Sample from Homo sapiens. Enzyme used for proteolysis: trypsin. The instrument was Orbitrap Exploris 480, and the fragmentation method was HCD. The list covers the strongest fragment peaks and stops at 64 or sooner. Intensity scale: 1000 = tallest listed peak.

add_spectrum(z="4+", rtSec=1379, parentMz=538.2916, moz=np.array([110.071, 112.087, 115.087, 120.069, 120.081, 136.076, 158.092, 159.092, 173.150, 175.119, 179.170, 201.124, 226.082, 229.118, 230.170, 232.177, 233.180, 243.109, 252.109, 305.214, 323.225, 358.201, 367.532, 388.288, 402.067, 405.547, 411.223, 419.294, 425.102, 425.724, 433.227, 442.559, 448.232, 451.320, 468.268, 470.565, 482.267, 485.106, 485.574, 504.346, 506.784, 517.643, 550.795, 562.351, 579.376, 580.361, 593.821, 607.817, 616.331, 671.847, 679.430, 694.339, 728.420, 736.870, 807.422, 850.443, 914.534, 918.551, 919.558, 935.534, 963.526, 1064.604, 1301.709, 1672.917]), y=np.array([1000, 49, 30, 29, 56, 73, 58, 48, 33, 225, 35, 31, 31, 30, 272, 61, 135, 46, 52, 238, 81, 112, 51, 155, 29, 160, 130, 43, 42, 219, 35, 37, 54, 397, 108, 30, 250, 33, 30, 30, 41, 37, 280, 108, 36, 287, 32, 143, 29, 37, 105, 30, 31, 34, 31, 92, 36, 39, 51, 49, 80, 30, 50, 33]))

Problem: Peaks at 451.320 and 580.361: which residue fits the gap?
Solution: Observed difference: 129.041. Matching residue: glutamine (Q) with deamidation. Residue mass: 129.043.

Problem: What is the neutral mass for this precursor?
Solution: (m/z − 1.00728) × 4 = 2149.137 Da.

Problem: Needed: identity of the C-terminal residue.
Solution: Residue: lysine (K).

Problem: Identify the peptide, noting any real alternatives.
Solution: (tmtpro)-RMEELHNQEVQ(deam)K(tmtpro)
Probability correct: 98%

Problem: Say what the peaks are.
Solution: 110.071 (H immonium), 112.087 (R-NH3 immonium), 201.124 (internal EV-CO), 229.118 (internal EV), 243.109 (internal NQ), 252.109 (internal HN), 305.214 (tag ion), 367.532 (b6+++), 405.547 (b7+++), 425.724 (b4++), 448.232 (b8+++), 451.320 (y1), 482.267 (b5++), 550.795 (b6++), 562.351 (y2-H2O), 580.361 (y2), 607.817 (b7++), 671.847 (b8++), 679.430 (y3), 850.443 (b4), 935.534 (a5), 963.526 (b5)

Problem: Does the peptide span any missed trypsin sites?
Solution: The chain stayed uncut after R1, which makes 1.

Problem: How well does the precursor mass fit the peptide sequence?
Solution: The deviation from the calculated m/z of 538.2934 is -3.4 ppm.

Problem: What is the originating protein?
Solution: Non-POU domain-containing octamer-binding protein (NONO, Q15233), residues 325 to 336.